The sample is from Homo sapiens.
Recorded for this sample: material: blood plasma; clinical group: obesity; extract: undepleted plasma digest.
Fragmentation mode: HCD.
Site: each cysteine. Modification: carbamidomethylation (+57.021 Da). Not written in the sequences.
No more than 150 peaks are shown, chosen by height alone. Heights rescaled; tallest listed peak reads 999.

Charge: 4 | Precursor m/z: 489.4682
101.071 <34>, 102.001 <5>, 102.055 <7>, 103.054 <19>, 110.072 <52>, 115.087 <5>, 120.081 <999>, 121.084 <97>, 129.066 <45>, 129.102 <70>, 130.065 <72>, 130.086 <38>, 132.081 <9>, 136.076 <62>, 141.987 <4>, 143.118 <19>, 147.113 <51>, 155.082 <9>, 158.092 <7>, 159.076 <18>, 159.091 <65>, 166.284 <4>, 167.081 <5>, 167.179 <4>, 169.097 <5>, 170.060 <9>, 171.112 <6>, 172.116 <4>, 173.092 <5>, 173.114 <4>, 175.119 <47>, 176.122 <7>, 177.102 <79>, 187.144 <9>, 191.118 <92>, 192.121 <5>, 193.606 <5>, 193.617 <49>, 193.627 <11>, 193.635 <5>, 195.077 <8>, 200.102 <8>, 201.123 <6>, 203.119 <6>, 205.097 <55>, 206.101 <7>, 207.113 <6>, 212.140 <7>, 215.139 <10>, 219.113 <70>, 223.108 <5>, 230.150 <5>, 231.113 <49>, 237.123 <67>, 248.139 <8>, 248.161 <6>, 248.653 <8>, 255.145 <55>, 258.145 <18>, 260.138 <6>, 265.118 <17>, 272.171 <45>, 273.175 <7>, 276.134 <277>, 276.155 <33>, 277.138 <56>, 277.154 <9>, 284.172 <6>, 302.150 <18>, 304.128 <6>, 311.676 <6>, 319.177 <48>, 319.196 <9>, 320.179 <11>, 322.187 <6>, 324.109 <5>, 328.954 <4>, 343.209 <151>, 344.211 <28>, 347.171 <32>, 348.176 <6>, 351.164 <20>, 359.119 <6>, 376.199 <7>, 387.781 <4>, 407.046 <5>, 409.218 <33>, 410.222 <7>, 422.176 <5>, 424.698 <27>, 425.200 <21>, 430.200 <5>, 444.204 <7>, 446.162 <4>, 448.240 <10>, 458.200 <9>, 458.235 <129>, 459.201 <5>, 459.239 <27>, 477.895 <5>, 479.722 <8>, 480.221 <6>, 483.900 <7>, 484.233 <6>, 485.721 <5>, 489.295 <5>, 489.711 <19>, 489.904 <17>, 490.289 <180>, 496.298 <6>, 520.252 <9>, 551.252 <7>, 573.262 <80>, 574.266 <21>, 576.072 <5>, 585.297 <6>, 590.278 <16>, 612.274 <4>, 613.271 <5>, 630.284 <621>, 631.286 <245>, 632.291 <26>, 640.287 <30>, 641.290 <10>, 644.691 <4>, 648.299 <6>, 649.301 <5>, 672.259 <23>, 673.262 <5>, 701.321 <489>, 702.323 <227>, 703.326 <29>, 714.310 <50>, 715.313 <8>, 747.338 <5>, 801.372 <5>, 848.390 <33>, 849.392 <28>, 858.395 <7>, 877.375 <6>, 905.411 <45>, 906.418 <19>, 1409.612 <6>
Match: IDNGSGM(ox)CKAGFAGDDAPR
Confidence: strong, 90%
Competing matches: none
Formula: C78H123N25O30S2; Theoretical neutral mass: 1953.8309 Da; Matched intensity: 73%; Residues whose order the peaks leave open: I1-A10
Identified fragments:
175.12	y1
272.17	y2
343.21	y3
458.24	y4
573.26	y5
630.28	y6
701.32	y7
351.16	y7²⁺
848.39	y8
424.70	y8²⁺
905.41	y9
158.09	y1-NH3
255.15	y2-NH3
612.27	y6-H2O
444.20	y9-H2O²⁺
479.72	y10-H2O²⁺
201.12	a2
101.07	int. AG-CO
129.07	int. AG
169.10	int. AP
177.10	int. GF-CO
191.12	int. FA-CO
205.10	int. GF
219.11	int. FA
276.13	int. AGF
347.17	int. AGFA
359.12	int. AGDD
120.08	Imm-F
121.08	Imm-F isotope
176.12	y1 isotope
192.12	int. FA-CO isotope
206.10	int. GF isotope
273.18	y2 isotope
277.14	int. AGF isotope
344.21	y3 isotope
348.18	int. AGFA isotope
425.20	y8²⁺ isotope
459.24	y4 isotope
480.22	y10-H2O²⁺ isotope
574.27	y5 isotope
631.29	y6 isotope
632.29	y6 2nd isotope
702.32	y7 isotope
703.33	y7 2nd isotope
849.39	y8 isotope
906.42	y9 isotope